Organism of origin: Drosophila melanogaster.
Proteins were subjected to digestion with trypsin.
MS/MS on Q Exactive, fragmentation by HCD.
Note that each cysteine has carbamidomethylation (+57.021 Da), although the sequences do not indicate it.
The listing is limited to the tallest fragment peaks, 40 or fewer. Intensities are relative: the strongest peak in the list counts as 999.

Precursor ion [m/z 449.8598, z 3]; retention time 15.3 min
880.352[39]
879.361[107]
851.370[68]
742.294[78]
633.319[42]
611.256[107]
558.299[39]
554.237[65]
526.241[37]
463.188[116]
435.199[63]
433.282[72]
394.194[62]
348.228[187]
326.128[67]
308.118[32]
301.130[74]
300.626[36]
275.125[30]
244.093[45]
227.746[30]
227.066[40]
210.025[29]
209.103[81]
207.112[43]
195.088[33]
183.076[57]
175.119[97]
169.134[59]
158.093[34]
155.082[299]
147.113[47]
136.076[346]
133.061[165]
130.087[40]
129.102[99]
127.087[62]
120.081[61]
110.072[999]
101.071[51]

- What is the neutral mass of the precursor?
  1346.558 Da, calculated as (m/z − 1.00728) × 3.

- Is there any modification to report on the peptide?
  Yes, it bears cyclisation to pyroglutamate on the N-terminus.

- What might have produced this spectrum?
  [Gln->pyro-Glu]-QAAYHGMHHAQN (0.98)

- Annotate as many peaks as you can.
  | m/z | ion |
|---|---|
| 133.06 | y1+ +N |
| 183.08 | b2+ +[Gln->pyro-Glu]-QA |
| 554.24 | b5+ +AYH |
| 611.26 | b6+ +G |
| 742.29 | b7+ +M |
| 879.36 | b8+ +H |
| 244.09 | y2-NH3+ |
| 155.08 | a2+ |
| 526.24 | a5+ |
| 195.09 | internal HG |
| 209.10 | internal HA |
| 275.13 | internal HH |
| 301.13 | internal YH |
| 326.13 | internal HGM |
| 463.19 | internal HGMH |
| 101.07 | imm(Q) |
| 110.07 | imm(H) |
| 136.08 | imm(Y) |